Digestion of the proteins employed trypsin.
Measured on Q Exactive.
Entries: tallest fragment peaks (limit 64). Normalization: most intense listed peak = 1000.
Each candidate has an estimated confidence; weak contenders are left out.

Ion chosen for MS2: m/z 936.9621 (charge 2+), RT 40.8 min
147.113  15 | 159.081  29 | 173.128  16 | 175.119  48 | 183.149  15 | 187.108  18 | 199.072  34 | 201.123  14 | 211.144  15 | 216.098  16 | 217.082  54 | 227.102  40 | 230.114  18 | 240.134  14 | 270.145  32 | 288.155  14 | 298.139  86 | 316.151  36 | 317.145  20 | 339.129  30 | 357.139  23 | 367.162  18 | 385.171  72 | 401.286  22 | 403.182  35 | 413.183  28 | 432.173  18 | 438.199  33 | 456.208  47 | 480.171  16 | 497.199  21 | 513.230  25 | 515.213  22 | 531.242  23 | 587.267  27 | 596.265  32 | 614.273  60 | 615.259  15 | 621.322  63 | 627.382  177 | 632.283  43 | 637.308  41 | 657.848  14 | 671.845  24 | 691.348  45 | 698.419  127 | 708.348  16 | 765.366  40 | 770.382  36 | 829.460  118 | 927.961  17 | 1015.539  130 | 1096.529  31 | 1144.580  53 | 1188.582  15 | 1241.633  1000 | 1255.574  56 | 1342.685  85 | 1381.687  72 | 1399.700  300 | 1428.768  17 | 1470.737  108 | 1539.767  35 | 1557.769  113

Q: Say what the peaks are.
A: 175.119 [y1 +R] | 401.286 [y3 +LI] | 627.382 [y5 +PE] | 698.419 [y6 +A] | 829.460 [y7 +M] | 1015.539 [y8 +W] | 1144.580 [y9 +E] | 1241.633 [y10 +P] | 621.322 [y10++] | 1342.685 [y11 +T] | 671.845 [y11++] | 1399.700 [y12 +G] | 1470.737 [y13 +A] | 1557.769 [y14 +S] | 217.082 [b2 +DT] | 316.151 [b3 +V] | 403.182 [b4 +S] | 531.242 [b6 +AG] | 632.283 [b7 +T] | 1381.687 [y12-H2O] | 691.348 [y12-H2O++] | 1539.767 [y14-H2O] | 770.382 [y14-H2O++] | 199.072 [b2-H2O] | 298.139 [b3-H2O] | 385.171 [b4-H2O] | 456.208 [b5-H2O] | 513.230 [b6-H2O] | 614.273 [b7-H2O] | 288.155 [a3] | 927.961 [prec-H2O++] | 173.128 [internal-TV-CO] | 187.108 [internal-VS] | 201.123 [internal-TV] | 216.098 [internal-SAG] | 227.102 [internal-PE] | 230.114 [internal-AGT] | 317.145 [internal-SAGT] | 413.183 [internal-PEW] | 615.259 [internal-PEWMA]

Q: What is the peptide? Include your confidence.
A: DTVSAGTPEWMAPELIR
Probability: 0.99
Could also be: none